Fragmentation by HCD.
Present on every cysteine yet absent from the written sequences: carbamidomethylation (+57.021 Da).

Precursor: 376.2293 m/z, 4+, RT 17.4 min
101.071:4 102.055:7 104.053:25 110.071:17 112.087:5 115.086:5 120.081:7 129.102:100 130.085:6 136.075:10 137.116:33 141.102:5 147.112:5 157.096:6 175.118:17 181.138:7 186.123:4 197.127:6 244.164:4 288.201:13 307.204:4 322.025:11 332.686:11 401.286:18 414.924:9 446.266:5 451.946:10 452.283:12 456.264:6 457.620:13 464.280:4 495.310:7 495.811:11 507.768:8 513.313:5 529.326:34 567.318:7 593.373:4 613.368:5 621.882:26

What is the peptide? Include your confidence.
* MKGKGTRDKVLIR (99%)

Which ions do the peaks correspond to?
Imm-M (104.053), Imm-R-NH3 (112.087), y1+ (175.118), y2+ (288.201), y3+ (401.286), y11+++ (414.924), y12+++ (457.620), y9++ (529.326), y10++ (593.373), y11-NH3++ (613.368), y11++ (621.882)

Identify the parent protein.
Annexin A2 (ANXA2, P07355), residues 278 to 290; number of other genes with the same peptide: 1.

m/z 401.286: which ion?
Peak at m/z 401.286, assigned y3+: the last 3 residues (LIR), charge 1+.

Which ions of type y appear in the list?
y1, y2, y3, y9, y10, y11 and y12.

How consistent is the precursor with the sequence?
Error in ppm: -2.8 (calculated m/z 376.2303).